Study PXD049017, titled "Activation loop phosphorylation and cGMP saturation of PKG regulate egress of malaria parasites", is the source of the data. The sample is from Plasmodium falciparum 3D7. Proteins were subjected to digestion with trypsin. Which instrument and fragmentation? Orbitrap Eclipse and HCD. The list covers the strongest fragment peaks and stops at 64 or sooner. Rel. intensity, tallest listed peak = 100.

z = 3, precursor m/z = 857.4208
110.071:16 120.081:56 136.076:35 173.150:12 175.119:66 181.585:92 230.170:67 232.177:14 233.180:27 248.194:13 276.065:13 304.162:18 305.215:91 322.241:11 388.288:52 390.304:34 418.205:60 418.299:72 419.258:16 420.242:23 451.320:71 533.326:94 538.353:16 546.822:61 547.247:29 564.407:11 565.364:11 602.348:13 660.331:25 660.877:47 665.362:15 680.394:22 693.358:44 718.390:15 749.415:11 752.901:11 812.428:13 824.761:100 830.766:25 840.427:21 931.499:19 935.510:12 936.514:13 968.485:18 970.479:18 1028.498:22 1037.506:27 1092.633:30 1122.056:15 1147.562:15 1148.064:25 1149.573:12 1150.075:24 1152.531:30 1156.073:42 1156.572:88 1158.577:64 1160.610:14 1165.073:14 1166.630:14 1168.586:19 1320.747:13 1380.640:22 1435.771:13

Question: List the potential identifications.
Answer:
1) [+304.2071]-IDC[+57.0215]FQS[+79.9663]DIDK[+304.2071]LENER (firm, 99%)

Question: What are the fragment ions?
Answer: y1 (175.119) | y2 (304.162) | y3 (418.205) | y4 (547.247) | y5 (660.331) | y6 (1092.633) | y6(2+) (546.822) | y8 (1320.747) | y8(2+) (660.877) | y9 (1435.771) | y9(2+) (718.390) | b1 (418.299) | b2 (533.326) | b3 (693.358) | b4 (840.427) | b5 (968.485) | y10-H3PO4(2+) (752.901) | y13-H3PO4(2+) (970.479) | b6-H3PO4 (1037.506) | b7-H3PO4 (1152.531) | b9-H3PO4 (1380.640) | a1 (390.304) | a3 (665.362) | a4 (812.428) | p-H3PO4(3+) (824.761) | internal DC[+57.0215] (276.065) | F immonium (120.081) | intact tag (305.215)